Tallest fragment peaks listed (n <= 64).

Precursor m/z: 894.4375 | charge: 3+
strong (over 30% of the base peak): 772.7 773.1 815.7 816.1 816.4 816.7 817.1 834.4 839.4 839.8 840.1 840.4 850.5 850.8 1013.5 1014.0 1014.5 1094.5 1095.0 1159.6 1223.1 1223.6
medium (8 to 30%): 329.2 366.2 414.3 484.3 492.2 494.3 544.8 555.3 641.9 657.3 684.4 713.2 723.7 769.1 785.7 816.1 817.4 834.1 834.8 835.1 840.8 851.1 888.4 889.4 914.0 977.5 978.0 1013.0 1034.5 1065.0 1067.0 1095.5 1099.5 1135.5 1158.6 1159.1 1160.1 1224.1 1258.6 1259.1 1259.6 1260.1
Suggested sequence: LAEVAAGDDKKGIVDQSQQAYQEAF
Est. probability: 90%
Error: -2.7 ppm
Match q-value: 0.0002
From protein: 14-3-3 protein zeta/delta (YWHAZ, P63104)
Species: Homo sapiens
Order not fixed by the main ion series: L1-V4, G7-V14, D15-Q19
Assigned peaks: b23(3+) 816.1 | b21(2+) 1095.0 | b24(3+) 839.8 | b23(2+) 1223.6 | b22(3+) 772.7 | b20(2+) 1013.5 | b22(2+) 1159.1 | y4 494.3 | y20(2+) 1099.5 | y3 366.2 | b5 484.3 | y5 657.3 | b24(2+) 1258.6 | b6 555.3 | b14(2+) 684.4 | b19(2+) 977.5 | y21(2+) 1135.5 | prec-18(3+) 888.4

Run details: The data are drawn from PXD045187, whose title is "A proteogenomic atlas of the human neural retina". The sample was obtained from Homo sapiens. Sample details: material: neural retina; clinical group: healthy (no visual impairment). Digestion protease: chymotrypsin. The measurements were made on timsTOF Pro 2. Fragment masses are of low resolution, good to about 0.5 m/z.